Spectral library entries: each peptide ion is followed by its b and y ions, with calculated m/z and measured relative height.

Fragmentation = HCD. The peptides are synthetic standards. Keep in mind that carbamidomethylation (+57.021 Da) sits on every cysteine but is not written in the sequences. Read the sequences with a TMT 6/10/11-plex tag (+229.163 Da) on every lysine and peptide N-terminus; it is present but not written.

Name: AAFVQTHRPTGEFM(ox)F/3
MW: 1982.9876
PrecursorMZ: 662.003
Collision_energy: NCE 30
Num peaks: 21
166.086 24 y1
301.207 6 b1
313.122 29 y2
372.244 7 b2
460.190 7 y3
492.777 3 b7++
519.313 25 b3
569.261 2 y9++
570.827 27 b8++
618.381 18 b4
669.878 6 b10++
698.388 7 b11++
746.440 8 b5
762.910 100 b12++
836.444 63 b13++
844.355 3 y7
847.488 6 b6
909.962 8 b14++
984.546 1 b7
1000.456 2 y8
1137.515 2 y9

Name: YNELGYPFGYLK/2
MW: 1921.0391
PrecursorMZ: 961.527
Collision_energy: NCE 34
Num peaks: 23
376.276 58 y1
393.234 29 b1
477.287 2 y6++
489.360 28 y2
507.276 17 b2
636.319 47 b3
652.423 9 y3
709.445 20 y4
749.403 30 b4
806.425 40 b5
856.513 5 y5
953.566 100 y6
969.488 60 b6
1066.541 1 b7
1116.629 7 y7
1173.651 16 y8
1213.609 5 b8
1270.631 3 b9
1286.735 7 y9
1415.777 3 y10
1433.694 3 b10
1529.820 3 y11
1546.778 2 b11

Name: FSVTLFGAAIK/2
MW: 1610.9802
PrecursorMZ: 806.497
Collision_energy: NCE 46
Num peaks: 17
376.276 71 y1
377.239 67 b1
464.271 100 b2
489.360 21 y2
560.397 16 y3
563.339 50 b3
631.434 6 y4
664.387 62 b4
688.456 12 y5
777.471 21 b5
835.524 8 y6
924.539 8 b6
948.608 2 y7
981.561 12 b7
1049.656 2 y8
1052.598 6 b8
1123.635 1 b9